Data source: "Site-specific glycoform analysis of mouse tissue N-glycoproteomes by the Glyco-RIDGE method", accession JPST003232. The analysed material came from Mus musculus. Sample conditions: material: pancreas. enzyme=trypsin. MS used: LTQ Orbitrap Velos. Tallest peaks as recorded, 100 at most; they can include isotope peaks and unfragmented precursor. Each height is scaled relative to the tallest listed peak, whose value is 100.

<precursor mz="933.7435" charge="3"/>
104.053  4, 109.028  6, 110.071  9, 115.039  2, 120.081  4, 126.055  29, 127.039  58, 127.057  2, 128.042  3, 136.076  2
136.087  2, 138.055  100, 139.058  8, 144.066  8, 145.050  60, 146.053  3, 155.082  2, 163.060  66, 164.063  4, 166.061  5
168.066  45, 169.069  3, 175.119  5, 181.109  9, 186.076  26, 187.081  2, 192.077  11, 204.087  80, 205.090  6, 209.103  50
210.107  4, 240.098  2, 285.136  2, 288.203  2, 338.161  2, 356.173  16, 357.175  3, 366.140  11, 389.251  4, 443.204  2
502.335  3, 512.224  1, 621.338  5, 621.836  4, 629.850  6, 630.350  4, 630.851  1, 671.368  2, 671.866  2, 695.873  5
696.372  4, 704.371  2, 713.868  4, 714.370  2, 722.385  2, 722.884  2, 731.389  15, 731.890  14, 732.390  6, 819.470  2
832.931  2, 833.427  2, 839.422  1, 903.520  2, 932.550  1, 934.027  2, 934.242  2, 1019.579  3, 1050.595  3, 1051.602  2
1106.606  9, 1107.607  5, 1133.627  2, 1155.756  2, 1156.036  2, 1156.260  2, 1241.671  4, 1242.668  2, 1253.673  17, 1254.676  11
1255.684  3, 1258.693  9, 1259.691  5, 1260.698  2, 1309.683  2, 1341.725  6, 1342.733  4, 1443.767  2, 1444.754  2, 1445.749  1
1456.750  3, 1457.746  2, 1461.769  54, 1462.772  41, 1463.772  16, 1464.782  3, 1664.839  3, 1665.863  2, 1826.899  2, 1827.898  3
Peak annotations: {"175.12": "y1 +R", "288.20": "y2 +I", "389.25": "y3 +T", "502.34": "y4 +L", "903.52": "y8", "1050.60": "y9 +F", "209.10": "b2 +AH", "356.17": "b3 +F", "443.20": "b4 +S", "338.16": "b3-H2O", "512.22": "b5-H2O", "181.11": "a2", "138.06": "oxonium HexNAc fragment", "144.07": "oxonium HexNAc fragment", "168.07": "oxonium HexNAc-2H2O", "186.08": "oxonium HexNAc-H2O", "204.09": "oxonium HexNAc", "366.14": "oxonium HexHexNAc", "629.85": "Y0^2", "731.39": "Y1^2", "832.93": "Y2^2", "1258.69": "Y0", "1461.77": "Y1", "1664.84": "Y2", "1826.90": "Y3", "285.14": "int. HF", "110.07": "H immonium", "120.08": "F immonium", "139.06": "oxonium HexNAc fragment iso1", "169.07": "oxonium HexNAc-2H2O iso1", "187.08": "oxonium HexNAc-H2O iso1", "205.09": "oxonium HexNAc iso1", "210.11": "b2 iso1", "357.18": "b3 iso1", "630.35": "Y0^2 iso1", "630.85": "Y0^2 iso2", "731.89": "Y1^2 iso1", "732.39": "Y1^2 iso2", "833.43": "Y2^2 iso1", "1051.60": "y9 iso1", "1259.69": "Y0 iso1", "1260.70": "Y0 iso2", "1462.77": "Y1 iso1", "1463.77": "Y1 iso2", "1464.78": "Y1 iso3", "1827.90": "Y3 iso1"}
Candidate sequences:
1. AHFSSLN[+1540.5285]LTIR [fairly high, 90%]
Molecular formula: C114H187N19O61; Calculated mass: 2798.2115 Da; Error: -1.0 ppm; Intensity explained: 61%; Backbone bonds with an ion: 7 of 10; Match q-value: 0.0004; Protein's organism: Mus musculus; Neutral mass: 2798.209 Da